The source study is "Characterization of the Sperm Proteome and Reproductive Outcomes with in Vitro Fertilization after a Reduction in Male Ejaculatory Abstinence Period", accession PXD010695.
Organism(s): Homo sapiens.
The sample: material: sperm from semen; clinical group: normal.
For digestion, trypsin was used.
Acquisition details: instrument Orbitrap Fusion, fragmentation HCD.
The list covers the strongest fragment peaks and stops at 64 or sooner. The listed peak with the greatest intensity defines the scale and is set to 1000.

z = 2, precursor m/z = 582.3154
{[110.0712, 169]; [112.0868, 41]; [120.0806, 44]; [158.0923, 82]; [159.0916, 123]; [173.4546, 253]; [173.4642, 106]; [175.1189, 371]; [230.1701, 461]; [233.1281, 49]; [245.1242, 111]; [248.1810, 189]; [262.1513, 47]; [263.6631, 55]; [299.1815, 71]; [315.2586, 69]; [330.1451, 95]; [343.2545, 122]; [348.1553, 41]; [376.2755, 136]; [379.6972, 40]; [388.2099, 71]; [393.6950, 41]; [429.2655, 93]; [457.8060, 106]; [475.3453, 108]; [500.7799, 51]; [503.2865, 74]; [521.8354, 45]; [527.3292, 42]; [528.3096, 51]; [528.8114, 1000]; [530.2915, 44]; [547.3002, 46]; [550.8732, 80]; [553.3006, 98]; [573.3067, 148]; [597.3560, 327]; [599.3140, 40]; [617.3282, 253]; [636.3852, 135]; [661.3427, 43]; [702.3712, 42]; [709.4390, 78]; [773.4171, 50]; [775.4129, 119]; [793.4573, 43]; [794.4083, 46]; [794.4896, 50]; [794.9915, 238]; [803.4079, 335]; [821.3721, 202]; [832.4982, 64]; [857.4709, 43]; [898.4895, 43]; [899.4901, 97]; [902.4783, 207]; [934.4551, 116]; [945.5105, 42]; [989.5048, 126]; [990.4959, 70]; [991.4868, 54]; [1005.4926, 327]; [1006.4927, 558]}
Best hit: (+229.16)-LC(+57.02)NWVSR
Conf.: 99%
Modified residues: a TMT 6/10/11-plex tag on the N-terminus and carbamidomethylation on C2
Molecular formula: C48[13C]4H83N14[15N]O13S
Monoisotopic mass: 1162.6120 Da
Mass error: +3.6 ppm
Share of listed intensity explained: 35%
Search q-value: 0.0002
Organism: Homo sapiens
Measured neutral mass: 1162.616 Da
Annotated peaks:
175.1189  y1
262.1513  y2
547.3002  y4
661.3427  y5
821.3721  y6
343.2545  b1
503.2865  b2
617.3282  b3
803.4079  b4
902.4783  b5
989.5048  b6
158.0923  y1-NH3
245.1242  y2-NH3
599.3140  b3-H2O
315.2586  a1
775.4129  a4
573.3067  prec-H2O 2+
112.0868  imm R-NH3
159.0916  imm W
230.1701  intact tag